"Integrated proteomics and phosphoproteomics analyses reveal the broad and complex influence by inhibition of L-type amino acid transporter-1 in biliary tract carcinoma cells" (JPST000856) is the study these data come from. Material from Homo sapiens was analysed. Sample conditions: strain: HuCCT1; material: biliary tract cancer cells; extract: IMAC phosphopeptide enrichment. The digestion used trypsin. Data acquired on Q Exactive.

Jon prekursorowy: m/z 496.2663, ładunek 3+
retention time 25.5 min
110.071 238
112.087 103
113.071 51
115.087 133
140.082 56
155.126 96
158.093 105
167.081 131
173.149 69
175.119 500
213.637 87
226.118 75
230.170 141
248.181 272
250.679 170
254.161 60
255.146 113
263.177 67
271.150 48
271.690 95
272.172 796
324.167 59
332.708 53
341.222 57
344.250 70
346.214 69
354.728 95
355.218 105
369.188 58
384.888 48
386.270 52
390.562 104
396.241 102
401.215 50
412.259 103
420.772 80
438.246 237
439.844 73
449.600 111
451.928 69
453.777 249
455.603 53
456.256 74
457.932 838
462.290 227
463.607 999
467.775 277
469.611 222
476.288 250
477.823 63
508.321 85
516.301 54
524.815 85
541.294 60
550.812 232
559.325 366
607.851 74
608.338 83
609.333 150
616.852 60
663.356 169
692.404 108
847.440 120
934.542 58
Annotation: 175.119 (y1 +R), 272.172 (y2 +P), 386.270 (b1 +[+229.1629]-R), 271.690 (b2++ +R), 412.259 (b5++ +PSP), 476.288 (b6++ +Q), 524.815 (b7++ +P), 158.093 (y1-NH3), 254.161 (y2-H2O), 255.146 (y2-NH3), 438.246 (y4-H3PO4), 663.356 (y6-H3PO4), 847.440 (y8-H3PO4), 263.177 (b2-NH3++), 354.728 (b4-H2O++), 355.218 (b4-NH3++), 934.542 (b6-NH3), 467.775 (b6-NH3++), 516.301 (b7-NH3++), 559.325 (b8-H3PO4++), 607.851 (b9-H3PO4++), 463.607 (precursor-H3PO4+++), 226.118 (internal-PQ), 112.087 (immonium R-NH3), 230.170 (tag ion)
Interpretation: [+229.1629]-RRPSPQPS[+79.9663]PR (confidence 0.99)
Molecular formula: C57[13C]4H105N21[15N]O19P
Monoisotopic mass: 1485.7769 Da
Precursor mass error: +0.1 ppm
Matched intensity: 51%
Bonds covered: 7 of 9
Protein's organism: Homo sapiens